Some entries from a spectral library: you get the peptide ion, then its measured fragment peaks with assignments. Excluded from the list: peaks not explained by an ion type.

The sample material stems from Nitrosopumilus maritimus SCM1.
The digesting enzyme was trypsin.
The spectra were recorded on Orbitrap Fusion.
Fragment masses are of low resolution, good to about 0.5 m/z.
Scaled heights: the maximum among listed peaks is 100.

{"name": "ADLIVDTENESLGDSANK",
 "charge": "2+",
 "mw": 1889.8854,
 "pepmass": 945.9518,
 "ms2": [[147.1,4,"y1"],[187.1,6,"b2"],[261.2,10,"y2"],[272.1,6,"a3"],[300.2,99,"b3"],[332.2,4,"y3"],[385.2,25,"a4"],[413.3,45,"b4"],[414.3,6,"b4 13C"],[419.3,18,"y4"],[484.4,7,"a5"],[512.4,19,"b5"],[534.3,5,"y5"],[591.4,31,"y6"],[592.3,5,"y6 13C"],[627.2,6,"b6"],[704.4,17,"y7"],[705.4,4,"y7 13C"],[791.4,23,"y8"],[792.5,5,"y8 13C"],[857.4,5,"b8"],[902.4,4,"y9-H2O"],[920.4,11,"y9"],[1034.5,30,"y10"],[1035.5,8,"y10 13C"],[1083.6,4,"b10-NH3"],[1145.6,5,"y11-H2O"],[1163.6,22,"y11"],[1164.6,6,"y11 13C"],[1264.6,34,"y12"],[1265.6,13,"y12 13C"],[1361.6,12,"y13-H2O"],[1362.7,15,"y13-NH3"],[1379.7,100,"y13"],[1380.6,33,"y13 13C"],[1460.7,15,"y14-H2O"],[1461.8,12,"y14-H2O 13C"],[1478.8,84,"y14"],[1591.8,7,"y15"],[1592.8,5,"y15 13C"]]}
Posterior probability: 99%